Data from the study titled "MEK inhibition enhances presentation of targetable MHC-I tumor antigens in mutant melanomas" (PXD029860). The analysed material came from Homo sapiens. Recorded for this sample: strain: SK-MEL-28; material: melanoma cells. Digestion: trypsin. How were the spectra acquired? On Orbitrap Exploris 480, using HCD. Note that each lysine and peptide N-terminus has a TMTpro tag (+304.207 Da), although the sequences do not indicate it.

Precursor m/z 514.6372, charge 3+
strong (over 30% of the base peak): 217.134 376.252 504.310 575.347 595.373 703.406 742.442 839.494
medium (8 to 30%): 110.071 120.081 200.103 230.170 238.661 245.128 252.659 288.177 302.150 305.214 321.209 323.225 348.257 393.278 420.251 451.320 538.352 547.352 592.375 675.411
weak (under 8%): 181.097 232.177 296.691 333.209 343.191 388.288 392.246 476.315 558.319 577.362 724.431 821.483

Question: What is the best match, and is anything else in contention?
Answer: AQAQPFGSK
Certainty: very strong, 99%

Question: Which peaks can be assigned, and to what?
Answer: 451.32 [y1], 538.35 [y2], 595.37 [y3], 742.44 [y4], 839.49 [y5], 420.25 [y5^2+], 376.25 [b1], 504.31 [b2], 575.35 [b3], 703.41 [b4], 577.36 [y3-18], 724.43 [y4-18], 821.48 [y5-18], 558.32 [b3-17], 348.26 [a1], 476.32 [a2], 547.35 [a3], 675.41 [a4], 200.10 [int(QA)], 217.13 [int(PF-28)], 245.13 [int(PF)], 302.15 [int(PFG)], 120.08 [imm(F)], 305.21 [cleaved tag]

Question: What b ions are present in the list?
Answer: b1, b2, b3 and b4.